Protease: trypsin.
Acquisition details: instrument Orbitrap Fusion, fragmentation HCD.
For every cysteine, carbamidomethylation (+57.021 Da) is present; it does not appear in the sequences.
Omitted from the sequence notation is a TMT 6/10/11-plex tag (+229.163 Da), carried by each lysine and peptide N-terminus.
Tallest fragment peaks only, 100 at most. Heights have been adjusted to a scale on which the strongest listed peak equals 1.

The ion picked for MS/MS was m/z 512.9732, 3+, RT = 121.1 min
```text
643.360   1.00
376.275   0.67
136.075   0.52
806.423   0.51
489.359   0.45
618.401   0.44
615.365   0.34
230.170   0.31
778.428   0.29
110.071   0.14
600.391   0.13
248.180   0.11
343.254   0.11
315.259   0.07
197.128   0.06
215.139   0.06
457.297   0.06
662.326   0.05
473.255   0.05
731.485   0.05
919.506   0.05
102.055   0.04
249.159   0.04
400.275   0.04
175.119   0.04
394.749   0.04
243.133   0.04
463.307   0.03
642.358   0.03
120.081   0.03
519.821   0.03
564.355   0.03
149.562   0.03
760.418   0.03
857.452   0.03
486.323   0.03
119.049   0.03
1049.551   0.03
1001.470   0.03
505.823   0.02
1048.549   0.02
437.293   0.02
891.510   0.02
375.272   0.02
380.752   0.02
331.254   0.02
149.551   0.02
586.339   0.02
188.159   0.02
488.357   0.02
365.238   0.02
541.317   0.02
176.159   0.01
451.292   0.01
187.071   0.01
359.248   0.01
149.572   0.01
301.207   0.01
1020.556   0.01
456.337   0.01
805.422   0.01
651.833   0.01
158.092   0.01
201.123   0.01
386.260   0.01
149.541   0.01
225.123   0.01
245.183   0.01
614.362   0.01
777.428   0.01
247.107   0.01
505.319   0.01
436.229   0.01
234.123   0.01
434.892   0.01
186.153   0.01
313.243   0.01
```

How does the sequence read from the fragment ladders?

Given a precursor m/z of 512.9732 and a charge of 3+, the neutral mass equals 1535.898 Da.

Reading from the C-terminal end, the y series starts at water plus a proton (19.018):
y1 376.275: +357.257 = K(+229.16)
y2 489.359: +113.084 = L/I
y3 618.401: +129.042 = E
y4 731.485: +113.084 = L/I
Subtracting the last y ion from MH+: 805.42 = an unresolved gap

b series, reading in from the N-terminus, initial value a proton (1.007):
b1 343.254: +342.247 = L/I with the terminal +229.16
b2 400.275: +57.021 = G
b3 457.297: +57.022 = G
b 643.360: +186.063 = a mass that would fit W, or A + D, or E + G
b 806.423: +163.063 = Y
b 919.506: +113.083 = L/I
b 1048.549: +129.043 = E
Step from the final b ion to the whole peptide (MH+ - H2O): 470.35 = a mass that would fit K(+229.16) + L/I

So far the sequence reads LGG(186.063 Da)YLELK, with masses in place of the unread parts. Any L could be I.

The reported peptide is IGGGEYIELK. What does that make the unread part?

186.063: GE, 186.064 by calculation
Whole peptide: calculated 1535.896 Da, measured 1535.898.

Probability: 0.99
Fragment ions:
376.28 → y1 +K
489.36 → y2 +L
245.18 → y2(2+)
618.40 → y3 +E
731.49 → y4 +I
343.25 → b1 +I
400.28 → b2 +G
457.30 → b3 +G
643.36 → b5 +GE
806.42 → b6 +Y
919.51 → b7 +I
1048.55 → b8 +E
359.25 → y1-NH3
600.39 → y3-H2O
315.26 → a1
615.37 → a5
778.43 → a6
891.51 → a7
1020.56 → a8
187.07 → GE internal
215.14 → IE-CO internal
225.12 → IE-H2O internal
243.13 → IE internal
102.06 → immonium E
136.08 → immonium Y
230.17 → tag ion
1049.55 → b8 13C